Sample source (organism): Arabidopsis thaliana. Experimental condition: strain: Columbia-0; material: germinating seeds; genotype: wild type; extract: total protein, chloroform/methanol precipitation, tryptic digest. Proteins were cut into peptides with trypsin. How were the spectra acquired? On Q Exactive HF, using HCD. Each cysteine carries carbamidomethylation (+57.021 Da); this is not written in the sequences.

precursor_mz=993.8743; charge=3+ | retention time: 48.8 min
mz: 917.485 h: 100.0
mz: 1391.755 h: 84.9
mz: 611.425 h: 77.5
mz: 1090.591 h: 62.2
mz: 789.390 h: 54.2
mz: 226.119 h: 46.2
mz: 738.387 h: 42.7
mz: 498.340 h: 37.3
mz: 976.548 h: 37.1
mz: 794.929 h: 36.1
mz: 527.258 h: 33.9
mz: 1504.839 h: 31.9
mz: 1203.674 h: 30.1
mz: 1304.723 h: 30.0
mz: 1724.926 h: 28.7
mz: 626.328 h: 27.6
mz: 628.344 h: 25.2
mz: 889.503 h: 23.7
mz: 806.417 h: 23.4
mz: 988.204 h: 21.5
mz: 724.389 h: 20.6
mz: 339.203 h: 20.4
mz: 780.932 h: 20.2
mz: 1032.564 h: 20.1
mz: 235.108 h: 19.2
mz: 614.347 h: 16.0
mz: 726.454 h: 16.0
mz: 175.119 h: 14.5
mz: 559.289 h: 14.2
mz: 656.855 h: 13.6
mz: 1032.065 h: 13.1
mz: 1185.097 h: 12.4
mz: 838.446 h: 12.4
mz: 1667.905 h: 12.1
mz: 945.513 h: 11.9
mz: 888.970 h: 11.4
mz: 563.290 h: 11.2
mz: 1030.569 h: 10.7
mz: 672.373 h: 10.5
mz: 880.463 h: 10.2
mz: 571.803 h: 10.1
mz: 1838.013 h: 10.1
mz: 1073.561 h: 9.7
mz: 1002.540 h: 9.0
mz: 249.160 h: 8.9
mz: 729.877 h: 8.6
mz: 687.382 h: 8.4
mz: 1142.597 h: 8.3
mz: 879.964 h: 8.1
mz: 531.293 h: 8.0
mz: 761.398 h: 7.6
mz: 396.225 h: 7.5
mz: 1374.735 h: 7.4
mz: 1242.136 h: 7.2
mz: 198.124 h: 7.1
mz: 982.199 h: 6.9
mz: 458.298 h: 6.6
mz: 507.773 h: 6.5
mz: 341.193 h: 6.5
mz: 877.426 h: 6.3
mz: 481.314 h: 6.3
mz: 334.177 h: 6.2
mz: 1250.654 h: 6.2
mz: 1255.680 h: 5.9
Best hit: PSRADVYKPQLGYISTLNSYDLPILR, 99%
Theoretical neutral mass: 2978.5866 Da; Precursor error: +4.9 ppm; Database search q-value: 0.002; Neutral mass: 2978.601 Da; Cleavage: one end was not made by the enzyme; Order taken from the database: P1-R3, A4-D5, S19-Y20, P23-L25
Assignments: y_1 = 175.12 | int PQ-CO = 198.12 | int PQ = 226.12 | int LGY = 334.18 | int PQL = 339.20 | b_3 = 341.19 | int PQLG = 396.23 | y_4-NH3 = 481.31 | y_4 = 498.34 | b_9++ = 507.77 | b_5 = 527.26 | int PQLGY = 559.29 | b_10-NH3++ = 563.29 | b_10++ = 571.80 | y_5 = 611.43 | b_6 = 626.33 | b_11++ = 628.34 | b_12++ = 656.86 | int PQLGYI = 672.37 | y_12-H2O++ = 687.38 | y_6 = 726.45 | b_13-NH3++ = 729.88 | b_13++ = 738.39 | a_7 = 761.40 | b_7 = 789.39 | b_14++ = 794.93 | b_15++ = 838.45 | b_16-H2O++ = 879.96 | b_16-NH3++ = 880.46 | b_16++ = 888.97 | b_8 = 917.49 | b_17++ = 945.51 | y_8 = 976.55 | prec-NH3+++ = 988.20 | b_18++ = 1002.54 | y_18++ = 1032.07 | y_18++ isotope = 1032.56 | y_9-NH3 = 1073.56 | y_9 = 1090.59 | b_10 = 1142.60 | b_21++ = 1185.10 | y_10 = 1203.67 | b_11 = 1255.68 | y_11 = 1304.72 | y_12-NH3 = 1374.74 | y_12 = 1391.76 | y_13 = 1504.84 | y_14 = 1667.91 | y_15 = 1724.93 | y_16 = 1838.01